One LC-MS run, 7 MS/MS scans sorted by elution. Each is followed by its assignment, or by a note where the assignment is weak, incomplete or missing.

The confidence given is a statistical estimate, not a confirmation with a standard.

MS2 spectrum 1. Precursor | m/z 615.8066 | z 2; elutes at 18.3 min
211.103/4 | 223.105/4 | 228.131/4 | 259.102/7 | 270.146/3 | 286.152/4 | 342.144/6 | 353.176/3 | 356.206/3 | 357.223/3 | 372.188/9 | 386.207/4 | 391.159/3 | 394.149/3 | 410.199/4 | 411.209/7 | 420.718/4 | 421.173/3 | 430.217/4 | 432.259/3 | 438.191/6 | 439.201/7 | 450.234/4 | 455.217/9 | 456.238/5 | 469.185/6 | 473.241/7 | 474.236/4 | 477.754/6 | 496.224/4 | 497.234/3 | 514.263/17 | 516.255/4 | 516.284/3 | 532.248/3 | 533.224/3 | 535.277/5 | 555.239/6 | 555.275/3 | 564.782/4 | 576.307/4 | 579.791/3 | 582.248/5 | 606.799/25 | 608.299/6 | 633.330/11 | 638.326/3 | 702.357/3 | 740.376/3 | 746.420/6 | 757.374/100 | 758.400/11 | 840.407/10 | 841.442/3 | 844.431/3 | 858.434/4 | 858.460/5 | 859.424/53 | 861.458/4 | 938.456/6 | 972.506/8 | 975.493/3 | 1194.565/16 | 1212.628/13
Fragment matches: y(2) = 286.15, y(8) = 859.42, y(8)^2+ = 430.22, y(9) = 972.51, b(3) = 259.10, b(4) = 372.19, b(5) = 473.24, b(9) = 844.43, y(7)-H2O = 740.38, y(9)-H2O^2+ = 477.75, y(10)-NH3^2+ = 535.28, b(5)-H2O = 455.22, precursor-H2O^2+ = 606.80
Assignment: GSNLTGSVQTQ[-17.0265]R
Reliability: 0.15
Alternatives: GSNLTGSVQ[-17.0265]TQR (0.10)
Precursor neutral mass: 1229.599 Da

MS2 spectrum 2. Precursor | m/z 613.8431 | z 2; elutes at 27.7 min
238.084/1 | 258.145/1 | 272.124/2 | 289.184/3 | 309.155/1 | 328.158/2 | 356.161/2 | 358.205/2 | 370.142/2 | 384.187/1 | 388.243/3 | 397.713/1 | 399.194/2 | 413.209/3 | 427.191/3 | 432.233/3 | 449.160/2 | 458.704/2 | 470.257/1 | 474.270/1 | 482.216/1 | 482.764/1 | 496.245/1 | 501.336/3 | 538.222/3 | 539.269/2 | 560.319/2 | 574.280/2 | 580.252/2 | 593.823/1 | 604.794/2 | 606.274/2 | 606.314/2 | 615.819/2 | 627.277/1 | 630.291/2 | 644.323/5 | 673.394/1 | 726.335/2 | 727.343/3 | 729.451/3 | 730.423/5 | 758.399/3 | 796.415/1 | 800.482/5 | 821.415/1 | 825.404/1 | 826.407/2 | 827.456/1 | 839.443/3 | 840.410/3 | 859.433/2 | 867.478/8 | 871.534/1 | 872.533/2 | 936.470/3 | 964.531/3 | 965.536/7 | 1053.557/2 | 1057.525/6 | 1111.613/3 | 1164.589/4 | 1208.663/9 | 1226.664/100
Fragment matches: y(3) = 289.18, y(5) = 501.34, y(7) = 729.45, y(8) = 800.48, y(9) = 871.53, b(4) = 356.16, b(5) = 427.19, b(7) = 627.28, b(8) = 726.34, b(9) = 825.40, y(12)-H2O = 1111.61, a(4) = 328.16, a(5) = 399.19, precursor = 1226.66
Assignment: PGSNAAEVVIAAK
Reliability: 0.85
Alternatives: -
Error: +4.1 ppm | Taxon: Caulobacter vibrioides | Precursor neutral mass: 1225.672 Da | Residues whose order the peaks leave open: P1-N4, A11-K13

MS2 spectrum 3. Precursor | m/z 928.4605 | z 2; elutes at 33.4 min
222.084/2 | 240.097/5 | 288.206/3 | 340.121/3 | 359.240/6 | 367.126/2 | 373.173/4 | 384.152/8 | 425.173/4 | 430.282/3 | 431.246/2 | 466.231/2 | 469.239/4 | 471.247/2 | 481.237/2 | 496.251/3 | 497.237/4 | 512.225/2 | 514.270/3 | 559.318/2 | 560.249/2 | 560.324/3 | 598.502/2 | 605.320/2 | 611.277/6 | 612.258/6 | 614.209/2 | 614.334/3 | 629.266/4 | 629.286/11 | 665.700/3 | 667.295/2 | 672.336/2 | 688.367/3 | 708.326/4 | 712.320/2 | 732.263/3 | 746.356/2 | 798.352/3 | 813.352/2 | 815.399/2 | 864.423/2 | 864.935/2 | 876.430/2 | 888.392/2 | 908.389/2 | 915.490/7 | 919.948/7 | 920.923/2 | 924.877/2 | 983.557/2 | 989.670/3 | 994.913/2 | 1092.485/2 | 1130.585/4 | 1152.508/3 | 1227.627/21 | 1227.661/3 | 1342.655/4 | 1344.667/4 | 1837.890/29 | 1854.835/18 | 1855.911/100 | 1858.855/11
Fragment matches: y(2) = 288.21, y(3) = 359.24, y(4) = 430.28, y(5) = 559.32, y(6) = 688.37, y(8) = 915.49, y(10) = 1130.59, y(11) = 1227.63, y(12) = 1342.66, y(16)^2+ = 864.42, b(5) = 514.27, b(6) = 629.29, y(11)-H2O^2+ = 605.32, b(2)-NH3 = 240.10, b(4)-NH3 = 384.15, b(5)-H2O = 496.25, b(5)-NH3 = 497.24, b(6)-H2O = 611.28, b(6)-NH3 = 612.26, b(7)-H2O = 708.33, precursor-NH3^2+ = 919.95, precursor = 1855.91, int SGLD = 373.17
Assignment: QQSGLDPSQQVQ[+0.9840]EAALR
Reliability: 0.80
Alternatives: QQSGLDPSQQ[+0.9840]VQEAALR (0.15)
Taxon: Caulobacter vibrioides | Precursor neutral mass: 1854.906 Da

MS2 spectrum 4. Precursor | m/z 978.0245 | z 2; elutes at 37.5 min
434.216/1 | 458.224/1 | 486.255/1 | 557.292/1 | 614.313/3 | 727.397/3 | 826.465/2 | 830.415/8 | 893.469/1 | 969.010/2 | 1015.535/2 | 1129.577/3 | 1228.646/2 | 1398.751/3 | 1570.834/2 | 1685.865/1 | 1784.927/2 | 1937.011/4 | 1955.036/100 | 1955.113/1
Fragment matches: y(3) = 434.22, y(7) = 830.42, y(9) = 1015.54, y(10) = 1129.58, y(11) = 1228.65, y(13) = 1398.75, y(15) = 1570.83, y(16) = 1685.87, y(17) = 1784.93, b(5) = 486.26, b(6) = 557.29, b(7) = 614.31, b(8) = 727.40, b(9) = 826.47, precursor-H2O^2+ = 969.01, precursor = 1955.04
Assignment: AVVDTAGIVNGKPGEIVC[+57.0215]R
Reliability: 0.99
Alternatives: -
Error: +2.0 ppm | Taxon: Caulobacter vibrioides | Precursor neutral mass: 1954.034 Da | Specificity: one end was not made by the enzyme | Residues whose order the peaks leave open: A1-V2, G11-K12, P13-I16, V17-R19

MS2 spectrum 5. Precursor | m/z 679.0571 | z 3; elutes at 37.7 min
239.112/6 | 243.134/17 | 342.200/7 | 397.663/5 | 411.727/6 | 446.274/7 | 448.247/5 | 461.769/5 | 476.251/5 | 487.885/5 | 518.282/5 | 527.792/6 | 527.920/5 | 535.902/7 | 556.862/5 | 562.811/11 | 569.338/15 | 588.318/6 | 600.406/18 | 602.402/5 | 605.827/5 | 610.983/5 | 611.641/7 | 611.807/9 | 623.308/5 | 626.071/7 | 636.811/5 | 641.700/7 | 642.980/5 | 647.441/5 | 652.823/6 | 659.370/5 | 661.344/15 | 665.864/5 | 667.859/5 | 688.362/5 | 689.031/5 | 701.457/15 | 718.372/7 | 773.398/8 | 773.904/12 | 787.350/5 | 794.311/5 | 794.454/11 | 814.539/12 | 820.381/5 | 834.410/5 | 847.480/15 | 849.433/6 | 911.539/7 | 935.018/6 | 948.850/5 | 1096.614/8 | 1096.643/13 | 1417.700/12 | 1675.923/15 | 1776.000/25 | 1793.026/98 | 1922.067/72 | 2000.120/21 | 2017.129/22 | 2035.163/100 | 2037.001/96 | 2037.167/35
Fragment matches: y(5) = 600.41, y(6) = 701.46, y(7) = 814.54, y(8) = 911.54, y(10) = 1096.64, y(16)^2+ = 847.48, y(17) = 1793.03, y(18) = 1922.07, b(2) = 243.13, b(3) = 342.20, b(5) = 569.34, b(11)^2+ = 562.81, b(13)^2+ = 667.86, b(14)^2+ = 718.37, y(16)-H2O = 1675.92, y(17)-NH3 = 1776.00, b(10)-H2O^2+ = 518.28, b(15)-H2O^2+ = 773.40, b(15)-NH3^2+ = 773.90, precursor = 2035.16
Assignment: IEVARPATTNAN[-17.0265]ITQLLVK
Reliability: 0.80
Alternatives: IEVARPATTN[-17.0265]ANITQLLVK (0.05)
Taxon: Caulobacter vibrioides | Precursor neutral mass: 2034.149 Da

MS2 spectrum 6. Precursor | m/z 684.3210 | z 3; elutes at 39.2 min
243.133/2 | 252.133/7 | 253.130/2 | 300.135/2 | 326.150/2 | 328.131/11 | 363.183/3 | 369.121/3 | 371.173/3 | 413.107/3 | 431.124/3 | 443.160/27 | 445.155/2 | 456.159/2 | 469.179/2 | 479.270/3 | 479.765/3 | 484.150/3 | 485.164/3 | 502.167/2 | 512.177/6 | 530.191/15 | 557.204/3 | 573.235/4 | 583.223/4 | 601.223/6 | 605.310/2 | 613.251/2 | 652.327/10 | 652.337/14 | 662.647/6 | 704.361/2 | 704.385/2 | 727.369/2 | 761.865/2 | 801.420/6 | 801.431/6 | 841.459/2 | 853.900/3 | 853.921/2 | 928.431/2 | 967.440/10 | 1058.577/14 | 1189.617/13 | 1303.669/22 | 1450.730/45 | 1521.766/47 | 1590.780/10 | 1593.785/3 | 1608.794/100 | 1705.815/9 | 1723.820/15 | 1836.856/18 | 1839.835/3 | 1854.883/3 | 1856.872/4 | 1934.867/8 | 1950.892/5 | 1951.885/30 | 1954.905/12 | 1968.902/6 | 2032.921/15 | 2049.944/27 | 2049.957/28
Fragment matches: y(3) = 363.18, y(5) = 605.31, y(6) = 704.39, y(7) = 801.43, y(8)^2+ = 479.27, y(9) = 1058.58, y(10) = 1189.62, y(11) = 1303.67, y(11)^2+ = 652.34, y(12) = 1450.73, y(13) = 1521.77, y(14) = 1608.79, y(15) = 1723.82, y(16) = 1854.88, y(17) = 1951.89, b(3) = 328.13, b(4) = 443.16, b(5) = 530.19, b(6) = 601.22, y(14)-H2O = 1590.78, y(15)-H2O = 1705.82, y(15)-NH3^2+ = 853.90, y(16)-H2O = 1836.86, y(17)-NH3 = 1934.87, y(17)-H2O^2+ = 967.44, b(5)-H2O = 512.18, b(6)-H2O = 583.22, a(3) = 300.14, a(6) = 573.24, int IE = 243.13, int N[-17.0265]MDS = 431.12
Assignment: VN[-17.0265]MDSAFNMTRPVIEGMR
Reliability: 0.70
Alternatives: -
Precursor neutral mass: 2049.941 Da

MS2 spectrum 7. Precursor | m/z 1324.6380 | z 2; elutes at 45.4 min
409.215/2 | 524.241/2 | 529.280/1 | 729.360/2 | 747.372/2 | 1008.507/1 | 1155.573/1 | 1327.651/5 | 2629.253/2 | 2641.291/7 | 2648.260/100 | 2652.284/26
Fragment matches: y(3) = 409.22, y(4) = 524.24, y(9) = 1008.51, y(10) = 1155.57, precursor = 2648.26
Assignment: IGGTASGTTPAYGMIDFIQGSVN[+0.9840]YAR
Reliability: 0.55
Alternatives: -
Precursor neutral mass: 2647.261 Da

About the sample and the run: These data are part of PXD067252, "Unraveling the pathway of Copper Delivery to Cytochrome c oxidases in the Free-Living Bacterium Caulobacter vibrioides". Sample source (organism): Caulobacter vibrioides NA1000. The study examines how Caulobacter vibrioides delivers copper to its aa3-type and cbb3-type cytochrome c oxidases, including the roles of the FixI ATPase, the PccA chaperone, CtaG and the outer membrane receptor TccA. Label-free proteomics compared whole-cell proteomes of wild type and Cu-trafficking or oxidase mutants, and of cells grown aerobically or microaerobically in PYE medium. Conditions of this sample: strain: NA1000; material: whole cells. The sample was digested using trypsin. Mass spectrometer: timsTOF Pro.